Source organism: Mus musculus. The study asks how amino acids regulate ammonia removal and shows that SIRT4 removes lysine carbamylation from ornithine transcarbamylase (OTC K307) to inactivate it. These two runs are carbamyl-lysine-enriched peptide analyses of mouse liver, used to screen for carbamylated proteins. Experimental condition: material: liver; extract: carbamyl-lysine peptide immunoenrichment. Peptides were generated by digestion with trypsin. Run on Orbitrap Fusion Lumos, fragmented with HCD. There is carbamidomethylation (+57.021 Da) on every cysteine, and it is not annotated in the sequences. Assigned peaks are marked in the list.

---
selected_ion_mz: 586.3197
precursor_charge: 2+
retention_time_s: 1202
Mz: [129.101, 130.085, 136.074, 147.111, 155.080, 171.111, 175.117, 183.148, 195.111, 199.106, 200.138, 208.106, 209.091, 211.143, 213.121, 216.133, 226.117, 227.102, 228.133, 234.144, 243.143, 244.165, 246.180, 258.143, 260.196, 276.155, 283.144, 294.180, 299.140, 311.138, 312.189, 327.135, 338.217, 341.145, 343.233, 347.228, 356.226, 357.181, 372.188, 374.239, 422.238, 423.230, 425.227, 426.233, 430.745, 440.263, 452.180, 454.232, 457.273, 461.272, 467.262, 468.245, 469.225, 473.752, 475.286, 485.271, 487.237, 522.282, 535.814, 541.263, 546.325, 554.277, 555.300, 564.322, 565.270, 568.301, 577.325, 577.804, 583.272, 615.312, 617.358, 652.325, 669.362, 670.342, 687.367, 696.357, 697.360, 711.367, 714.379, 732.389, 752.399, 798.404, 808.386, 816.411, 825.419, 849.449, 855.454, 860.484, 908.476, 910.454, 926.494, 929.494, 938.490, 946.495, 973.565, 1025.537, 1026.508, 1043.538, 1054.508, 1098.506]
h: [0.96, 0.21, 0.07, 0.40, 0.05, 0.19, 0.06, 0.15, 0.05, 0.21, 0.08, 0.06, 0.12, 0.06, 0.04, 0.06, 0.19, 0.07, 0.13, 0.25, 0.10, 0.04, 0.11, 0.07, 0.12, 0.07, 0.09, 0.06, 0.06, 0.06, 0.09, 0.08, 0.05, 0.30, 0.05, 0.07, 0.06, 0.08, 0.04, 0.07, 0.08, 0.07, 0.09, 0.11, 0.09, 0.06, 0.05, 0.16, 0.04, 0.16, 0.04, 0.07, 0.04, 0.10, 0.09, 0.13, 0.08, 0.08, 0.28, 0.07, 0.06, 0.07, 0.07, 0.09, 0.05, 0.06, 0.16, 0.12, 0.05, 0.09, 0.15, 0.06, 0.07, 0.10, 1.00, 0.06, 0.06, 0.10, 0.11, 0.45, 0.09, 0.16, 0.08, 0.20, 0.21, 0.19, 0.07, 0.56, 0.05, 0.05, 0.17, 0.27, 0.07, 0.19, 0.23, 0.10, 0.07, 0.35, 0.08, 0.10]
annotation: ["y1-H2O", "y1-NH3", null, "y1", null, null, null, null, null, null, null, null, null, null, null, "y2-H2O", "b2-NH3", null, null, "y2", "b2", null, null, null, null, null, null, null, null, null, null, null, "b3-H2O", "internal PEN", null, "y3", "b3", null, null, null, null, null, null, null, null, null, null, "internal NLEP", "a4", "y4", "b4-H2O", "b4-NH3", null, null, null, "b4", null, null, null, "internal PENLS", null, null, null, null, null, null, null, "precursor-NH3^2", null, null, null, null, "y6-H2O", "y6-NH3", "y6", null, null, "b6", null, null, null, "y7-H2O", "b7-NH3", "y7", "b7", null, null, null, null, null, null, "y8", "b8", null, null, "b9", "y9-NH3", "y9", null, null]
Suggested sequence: KNLEPENLSK
Reliability: confident
PTMs: none | Calculated monoisotopic mass: 1170.6245 Da | Bonds covered: 8 of 9 | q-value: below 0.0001 | From protein: Microsomal triglyceride transfer protein large subunit (Mttp, O08601) | Organism: Mus musculus | Precursor neutral mass: 1170.625 Da | Residues the ladder does not order: P5-E6
Probable second peptide in the scan: TPIKDAATGAVK, charge 2, m/z 586.34; its peaks: b2 199.106, y2 246.180, b3 312.189, y4 374.239, y5 475.286, y6 546.325, y7 617.358, y8 732.389, b9 855.454, y9 860.484, b10 926.494, y10 973.565